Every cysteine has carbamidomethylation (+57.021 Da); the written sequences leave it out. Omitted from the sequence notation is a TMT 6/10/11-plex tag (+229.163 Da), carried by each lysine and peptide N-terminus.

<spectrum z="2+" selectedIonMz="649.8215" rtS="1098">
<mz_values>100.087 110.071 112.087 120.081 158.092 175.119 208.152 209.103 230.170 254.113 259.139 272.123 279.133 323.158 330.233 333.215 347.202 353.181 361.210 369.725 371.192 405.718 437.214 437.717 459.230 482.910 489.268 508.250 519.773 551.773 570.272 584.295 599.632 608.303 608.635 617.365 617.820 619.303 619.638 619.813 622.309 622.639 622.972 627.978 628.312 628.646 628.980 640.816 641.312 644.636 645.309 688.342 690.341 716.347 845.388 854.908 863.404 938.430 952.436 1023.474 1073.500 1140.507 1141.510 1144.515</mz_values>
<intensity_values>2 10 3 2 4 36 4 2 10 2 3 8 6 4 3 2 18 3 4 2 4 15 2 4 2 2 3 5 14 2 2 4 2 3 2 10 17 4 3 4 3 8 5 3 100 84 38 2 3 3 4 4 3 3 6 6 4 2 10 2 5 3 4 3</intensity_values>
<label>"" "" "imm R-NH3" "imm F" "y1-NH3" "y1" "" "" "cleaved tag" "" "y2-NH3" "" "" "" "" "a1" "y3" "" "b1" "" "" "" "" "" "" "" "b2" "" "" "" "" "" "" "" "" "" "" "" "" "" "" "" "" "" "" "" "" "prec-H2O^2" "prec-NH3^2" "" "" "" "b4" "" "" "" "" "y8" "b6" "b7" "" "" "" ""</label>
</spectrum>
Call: MQSNFDATR [0.99]
Molecular formula: C51[13C]4H88N15[15N]O18S
Calculated monoisotopic mass: 1297.6288 Da
Precursor mass error: -0.3 ppm
Bond coverage: 6 of 8
Species: Oceanidesulfovibrio marinus
Precursor neutral mass: 1297.628 Da
Order not shown by the fragments: S3-N4, F5-D6
Another precursor seems to contribute: M[Oxidation]RPEDLDEAHAFDR (3+, m/z 649.65): y3 437.21, y4 508.25, y5 645.31, y6 716.35, y7 845.39, y9 1073.50

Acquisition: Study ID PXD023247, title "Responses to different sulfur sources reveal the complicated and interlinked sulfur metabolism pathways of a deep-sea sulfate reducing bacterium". The biological material was derived from Oceanidesulfovibrio marinus. Cells lysed by sonication in 8 M urea; reduced, alkylated, trypsin digested; TMT labelled, pooled; high-pH reverse-phase fractionation; nanoLC-MS/MS on Q Exactive Plus, NSI positive mode, data-dependent acquisition. Recorded for this sample: run type: fraction series; strain: CS1; material: cells. enzyme=trypsin. Spectra were acquired by HCD fragmentation; the instrument was Q Exactive Plus.